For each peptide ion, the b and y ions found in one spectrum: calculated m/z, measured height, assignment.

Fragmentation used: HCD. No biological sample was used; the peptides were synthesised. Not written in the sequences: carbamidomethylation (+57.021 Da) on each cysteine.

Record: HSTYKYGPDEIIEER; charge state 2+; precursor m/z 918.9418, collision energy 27
175.12 = 90 "y1"
225.10 = 400 "b2"
304.16 = 170 "y2"
326.15 = 90 "b3"
489.21 = 280 "b4"
617.30 = 420 "b5"
659.37 = 90 "y5"
780.37 = 240 "b6"
788.41 = 300 "y6"
806.90 = 340 "y13²⁺"
837.39 = 180 "b7"
850.41 = 440 "y14²⁺"
1000.49 = 330 "y8"
1049.47 = 240 "b9"
1057.52 = 1000 "y9"
1220.58 = 890 "y10"
1348.67 = 240 "y11"
1511.74 = 150 "y12"
1612.79 = 220 "y13"

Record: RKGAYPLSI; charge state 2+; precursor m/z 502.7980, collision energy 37
132.10 = 560 "y1"
219.13 = 940 "y2"
288.67 = 110 "b5²⁺"
332.22 = 20 "y3"
337.19 = 550 "b6²⁺"
393.73 = 150 "b7²⁺"
413.26 = 180 "b4"
429.27 = 80 "y4"
437.25 = 60 "b8²⁺"
576.33 = 1000 "b5"
673.38 = 100 "b6"
786.46 = 520 "b7"
873.49 = 140 "b8"

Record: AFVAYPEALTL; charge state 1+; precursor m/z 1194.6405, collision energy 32
219.11 = 310 "b2"
233.15 = 100 "y2"
318.18 = 1000 "b3"
389.22 = 560 "b4"
417.27 = 30 "y4"
552.28 = 110 "b5"
643.37 = 510 "y6"
649.33 = 20 "b6"
778.38 = 30 "b7"
806.43 = 80 "y7"
849.41 = 40 "b8"

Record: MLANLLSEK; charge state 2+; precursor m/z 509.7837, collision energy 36
147.11 = 200 "y1"
245.13 = 460 "b2"
276.16 = 140 "y2"
316.17 = 90 "b3"
363.19 = 820 "y3"
430.21 = 20 "b4"
476.27 = 410 "y4"
543.30 = 10 "b5"
589.36 = 200 "y5"
703.40 = 280 "y6"
774.44 = 1000 "y7"
887.52 = 270 "y8"

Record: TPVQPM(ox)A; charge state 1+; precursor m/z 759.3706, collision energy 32
199.11 = 80 "b2"
237.09 = 150 "y2"
298.18 = 170 "b3"
334.14 = 1000 "y3"
426.23 = 400 "b4"
462.20 = 40 "y4"
523.29 = 20 "b5"
658.32 = 20 "y6"
670.32 = 20 "b6"

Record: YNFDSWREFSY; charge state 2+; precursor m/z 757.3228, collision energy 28
182.08 = 260 "y1"
269.11 = 470 "y2"
278.11 = 1000 "b2"
416.18 = 30 "y3"
425.18 = 100 "b3"
540.21 = 70 "b4"
545.22 = 20 "y4"
549.74 = 50 "b8²⁺"
618.77 = 30 "y9²⁺"
623.27 = 30 "b9²⁺"
627.24 = 20 "b5"
666.79 = 70 "b10²⁺"
675.79 = 10 "y10²⁺"
701.33 = 210 "y5"
887.40 = 200 "y6"
969.42 = 70 "b7"
974.44 = 420 "y7"
1089.46 = 510 "y8"
1098.46 = 110 "b8"
1236.53 = 680 "y9"
1245.53 = 200 "b9"
1332.56 = 80 "b10"
1350.57 = 140 "y10"

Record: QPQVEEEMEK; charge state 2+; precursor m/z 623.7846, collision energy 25
147.11 = 183 "y1"
276.16 = 108 "y2"
407.20 = 129 "y3"
511.23 = 151 "y8²⁺"
536.24 = 172 "y4"
559.76 = 32 "y9²⁺"
665.28 = 376 "y5"
794.32 = 1000 "y6"
893.39 = 365 "y7"
1021.45 = 151 "y8"
1100.46 = 32 "b9"